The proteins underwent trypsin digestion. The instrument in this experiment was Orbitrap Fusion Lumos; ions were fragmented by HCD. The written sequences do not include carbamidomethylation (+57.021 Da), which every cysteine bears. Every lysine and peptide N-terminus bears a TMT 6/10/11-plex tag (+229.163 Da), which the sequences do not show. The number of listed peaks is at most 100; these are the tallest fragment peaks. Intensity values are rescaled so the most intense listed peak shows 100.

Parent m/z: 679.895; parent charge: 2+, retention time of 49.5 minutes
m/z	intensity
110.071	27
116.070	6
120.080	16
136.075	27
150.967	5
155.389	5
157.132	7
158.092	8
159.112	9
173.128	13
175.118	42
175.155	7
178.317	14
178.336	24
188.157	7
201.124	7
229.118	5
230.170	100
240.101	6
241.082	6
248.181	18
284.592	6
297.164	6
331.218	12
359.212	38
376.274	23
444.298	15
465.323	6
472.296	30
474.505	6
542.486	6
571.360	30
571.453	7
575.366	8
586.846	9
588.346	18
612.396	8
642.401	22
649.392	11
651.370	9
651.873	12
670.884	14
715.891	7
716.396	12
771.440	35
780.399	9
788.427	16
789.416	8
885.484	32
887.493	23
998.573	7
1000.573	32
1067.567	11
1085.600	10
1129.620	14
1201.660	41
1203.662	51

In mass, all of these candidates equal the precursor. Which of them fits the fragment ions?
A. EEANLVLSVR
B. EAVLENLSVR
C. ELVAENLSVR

Candidate C.

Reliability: very high
What each peak is:
ion	m/z
y1 +R	175.118
y5	588.346
y7 +AE	788.427
y8 +V	887.493
y9 +L	1000.573
b1 +E	359.212
b2 +L	472.296
b3 +V	571.360
b4 +A	642.401
b5 +E	771.440
b6 +N	885.484
b7 +L	998.573
b8 +S	1085.600
y1-NH3	158.092
a1	331.218
a2	444.298
prec-H2O++	670.884
int LS-CO	173.128
int LS	201.124
whole tag	230.170